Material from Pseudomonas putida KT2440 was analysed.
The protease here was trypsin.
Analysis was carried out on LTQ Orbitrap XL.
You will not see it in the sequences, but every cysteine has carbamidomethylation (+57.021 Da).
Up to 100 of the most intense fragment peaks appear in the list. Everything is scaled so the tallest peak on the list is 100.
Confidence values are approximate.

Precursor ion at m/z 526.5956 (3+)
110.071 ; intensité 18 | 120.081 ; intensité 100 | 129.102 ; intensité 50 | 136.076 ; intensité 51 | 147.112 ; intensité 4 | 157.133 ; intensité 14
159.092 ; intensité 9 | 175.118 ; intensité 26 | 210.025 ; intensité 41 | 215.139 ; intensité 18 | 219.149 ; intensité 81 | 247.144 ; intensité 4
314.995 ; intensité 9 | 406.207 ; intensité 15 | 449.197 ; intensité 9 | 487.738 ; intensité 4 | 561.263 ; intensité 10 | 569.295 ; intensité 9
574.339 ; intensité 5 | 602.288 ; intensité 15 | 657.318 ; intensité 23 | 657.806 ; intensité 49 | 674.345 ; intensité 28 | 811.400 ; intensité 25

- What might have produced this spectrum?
  1) FVQGTAYHIDEAAR (99%)

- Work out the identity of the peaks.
  110.071: imm. H
120.081: imm. F
136.076: imm. Y
175.118: y1
219.149: a2
247.144: b2
406.207: y7(2+)
487.738: y8(2+)
561.263: y5
602.288: y11(2+)
657.318: y6-NH3
657.806: b12-H2O(2+)
674.345: y6
811.400: y7